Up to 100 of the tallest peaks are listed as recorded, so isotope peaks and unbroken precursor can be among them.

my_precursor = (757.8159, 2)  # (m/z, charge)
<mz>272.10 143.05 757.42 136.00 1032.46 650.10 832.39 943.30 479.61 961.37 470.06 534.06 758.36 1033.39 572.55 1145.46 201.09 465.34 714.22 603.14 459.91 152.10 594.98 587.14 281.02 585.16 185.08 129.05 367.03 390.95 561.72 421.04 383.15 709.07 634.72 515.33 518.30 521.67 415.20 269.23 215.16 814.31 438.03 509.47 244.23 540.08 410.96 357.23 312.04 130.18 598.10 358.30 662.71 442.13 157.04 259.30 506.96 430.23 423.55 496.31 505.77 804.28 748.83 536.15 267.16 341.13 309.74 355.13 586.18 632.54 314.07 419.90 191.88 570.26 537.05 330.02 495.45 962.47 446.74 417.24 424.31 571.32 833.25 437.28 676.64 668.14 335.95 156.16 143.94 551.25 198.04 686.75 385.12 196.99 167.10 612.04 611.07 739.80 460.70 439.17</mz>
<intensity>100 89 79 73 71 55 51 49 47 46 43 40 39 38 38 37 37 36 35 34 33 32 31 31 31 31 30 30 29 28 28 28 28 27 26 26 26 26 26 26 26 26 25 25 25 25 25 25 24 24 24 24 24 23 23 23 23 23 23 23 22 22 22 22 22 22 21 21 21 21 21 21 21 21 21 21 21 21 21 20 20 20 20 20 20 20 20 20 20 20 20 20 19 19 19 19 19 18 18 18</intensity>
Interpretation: AAELAETQS(ph)EEEK - 75%; AAELAET(ph)QSEEEK - 20%
Localization is not certain.
Observed mass: 1513.617 Da
Fragment annotation under the best match: 534.06 = y4; 415.20 = y6^2; 143.05 = b2; 272.10 = b3; 385.12 = b4; 585.16 = b6; 814.31 = b8; 129.05 = y1-H2O; 603.14 = y5-H3PO4; 832.39 = y7-H3PO4; 961.37 = y8-H3PO4; 1032.46 = y9-H3PO4; 1145.46 = y10-H3PO4; 367.03 = b4-H2O; 244.23 = a3; 357.23 = a4; 709.07 = precursor-H3PO4^2; 748.83 = precursor-H2O^2; 833.25 = y7-H3PO4+i; 962.47 = y8-H3PO4+i; 1033.39 = y9-H3PO4+i

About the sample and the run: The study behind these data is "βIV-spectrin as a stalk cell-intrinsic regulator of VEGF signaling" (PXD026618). Organism: Mus musculus. Recorded for this sample: material: endothelial cells; extract: phosphopeptide enrichment, TiO2. Instrument used: Orbitrap Fusion Lumos. Fragment tolerance: 0.5 m/z.